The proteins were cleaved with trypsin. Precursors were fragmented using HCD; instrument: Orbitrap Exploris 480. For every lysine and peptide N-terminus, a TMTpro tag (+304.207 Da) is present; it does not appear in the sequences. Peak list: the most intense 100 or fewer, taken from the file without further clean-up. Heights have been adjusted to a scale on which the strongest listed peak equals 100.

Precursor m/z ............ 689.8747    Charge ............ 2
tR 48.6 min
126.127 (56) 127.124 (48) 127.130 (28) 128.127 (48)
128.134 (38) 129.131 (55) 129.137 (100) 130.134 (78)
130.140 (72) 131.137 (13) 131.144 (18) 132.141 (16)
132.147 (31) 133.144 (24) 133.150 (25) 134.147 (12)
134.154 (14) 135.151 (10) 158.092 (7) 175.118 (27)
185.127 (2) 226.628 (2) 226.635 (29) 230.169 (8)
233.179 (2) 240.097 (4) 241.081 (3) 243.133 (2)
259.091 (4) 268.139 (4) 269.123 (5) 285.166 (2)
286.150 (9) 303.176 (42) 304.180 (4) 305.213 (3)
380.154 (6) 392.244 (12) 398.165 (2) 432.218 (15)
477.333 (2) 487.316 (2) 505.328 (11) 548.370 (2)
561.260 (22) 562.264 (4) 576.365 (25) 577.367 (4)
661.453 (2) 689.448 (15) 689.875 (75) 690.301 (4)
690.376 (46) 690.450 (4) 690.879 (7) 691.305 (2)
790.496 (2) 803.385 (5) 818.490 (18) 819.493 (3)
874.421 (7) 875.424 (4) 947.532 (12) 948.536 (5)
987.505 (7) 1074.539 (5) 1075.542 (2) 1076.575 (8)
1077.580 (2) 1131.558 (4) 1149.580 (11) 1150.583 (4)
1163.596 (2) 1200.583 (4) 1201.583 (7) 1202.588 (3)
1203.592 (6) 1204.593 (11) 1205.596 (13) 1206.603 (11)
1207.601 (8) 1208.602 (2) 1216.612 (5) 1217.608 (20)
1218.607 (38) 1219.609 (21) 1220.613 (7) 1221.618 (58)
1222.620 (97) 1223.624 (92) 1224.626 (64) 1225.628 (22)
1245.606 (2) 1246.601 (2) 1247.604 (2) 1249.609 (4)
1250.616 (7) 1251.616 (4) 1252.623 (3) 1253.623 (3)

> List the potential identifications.
SLALEEEQR
Reliability: 99%

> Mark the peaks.
129.137 -> reporter; 130.134 -> reporter; 689.875 -> precursor^2+; 130.140 -> reporter; 126.127 -> reporter; 129.131 -> reporter; 127.124 -> reporter; 128.127 -> reporter; 690.376 -> precursor^2+ iso1; 303.176 -> y2; 128.134 -> reporter; 132.147 -> reporter; 127.130 -> reporter; 175.118 -> y1; 576.365 -> b3; 133.150 -> reporter; 133.144 -> reporter; 561.260 -> y4; 818.490 -> b5; 131.144 -> reporter; 132.141 -> reporter; 432.218 -> y3; 134.154 -> reporter; 131.137 -> reporter; 947.532 -> b6; 392.244 -> b1; 134.147 -> reporter; 505.328 -> b2; 135.151 -> reporter; 286.150 -> y2-NH3; 1076.575 -> b7; 987.505 -> y8; 690.879 -> precursor^2+ iso2; 158.092 -> y1-NH3; 874.421 -> y7; 803.385 -> y6; 948.536 -> b6 iso1; 304.180 -> y2 iso1; 562.264 -> y4 iso1; 577.367 -> b3 iso1; 875.424 -> y7 iso1; 819.493 -> b5 iso1; 305.213 -> intact tag; 487.316 -> b2-H2O; 548.370 -> a3; 477.333 -> a2; 1077.580 -> b7 iso1; 285.166 -> y2-H2O; 790.496 -> a5

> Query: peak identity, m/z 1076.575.
Ion b7 is the peak at m/z 1076.575: the first 7 residues (SLALEEE), charge 1+.